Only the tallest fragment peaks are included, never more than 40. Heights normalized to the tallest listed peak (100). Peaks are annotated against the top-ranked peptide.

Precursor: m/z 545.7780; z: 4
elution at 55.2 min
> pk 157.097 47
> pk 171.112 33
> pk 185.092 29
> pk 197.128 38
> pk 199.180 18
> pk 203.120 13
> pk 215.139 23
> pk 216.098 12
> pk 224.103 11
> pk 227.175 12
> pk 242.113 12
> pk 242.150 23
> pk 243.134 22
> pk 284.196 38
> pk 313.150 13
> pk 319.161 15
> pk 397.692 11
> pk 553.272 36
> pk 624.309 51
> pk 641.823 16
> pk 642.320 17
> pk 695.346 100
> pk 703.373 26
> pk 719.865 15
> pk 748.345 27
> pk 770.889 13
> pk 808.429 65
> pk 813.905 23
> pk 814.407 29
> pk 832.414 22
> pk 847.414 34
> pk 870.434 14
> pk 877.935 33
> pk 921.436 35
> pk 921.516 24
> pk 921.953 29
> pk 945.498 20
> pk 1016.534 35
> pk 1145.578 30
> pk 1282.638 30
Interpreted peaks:
216.098 internal SGA
224.103 internal PSG-H2O
242.113 internal PSG
242.150 b3
313.150 internal PSGA
319.161 y3
641.823 y11 2+
642.320 y11 2+ isotope
703.373 y6
719.865 y13 2+
813.905 y15 2+
814.407 y7-H2O
832.414 y7
877.935 y17 2+
945.498 y8
1016.534 y9
1145.578 y10
1282.638 y11
Peptide matches: {"AAVPSGASTGVHEALELRDGDK": "99%"}
Mass error: -1.8 ppm
Intensity explained: 35%
Backbone bonds with an ion: 11 of 21
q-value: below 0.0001
Measured neutral mass: 2179.083 Da
Order taken from the database: A1-V3, P4-S5, G6-A7, S8-T9, G10-V11, L17-D19, G20-K22

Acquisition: This sample is of Dicentrarchus labrax origin. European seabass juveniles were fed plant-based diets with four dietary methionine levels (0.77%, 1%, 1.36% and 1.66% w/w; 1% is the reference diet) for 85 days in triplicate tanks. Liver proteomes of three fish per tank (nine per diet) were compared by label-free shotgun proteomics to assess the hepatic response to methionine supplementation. The sample: material: liver; time: 85 days of feeding. Digestion was done with trypsin. Instrument: Q Exactive.